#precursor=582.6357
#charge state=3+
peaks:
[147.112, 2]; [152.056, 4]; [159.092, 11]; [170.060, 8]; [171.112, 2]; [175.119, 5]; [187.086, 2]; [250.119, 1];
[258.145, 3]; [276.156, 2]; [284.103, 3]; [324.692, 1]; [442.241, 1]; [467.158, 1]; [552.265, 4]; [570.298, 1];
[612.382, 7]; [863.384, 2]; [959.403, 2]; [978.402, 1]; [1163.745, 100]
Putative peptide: RDAVQTSFNDPLNLR (very likely)
Bonds covered: 4 of 14; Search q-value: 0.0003; Stretches of unproven order: R1-V4, T6-D10, P11-L14
Fragment annotation: 175.119 -> y1 | 612.382 -> y5 | 442.241 -> b4 | 570.298 -> b5

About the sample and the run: Sample origin: Caenorhabditis elegans. The sample: material: whole worm lysate, RNA bait pulldown; time: gravid adult; medium: NGM plates with E. coli HB101. Proteins were cut into peptides with trypsin. Instrument | Q Exactive. The peak lists were processed by MaxQuant, which moves fragments of known charge to their 1+ m/z.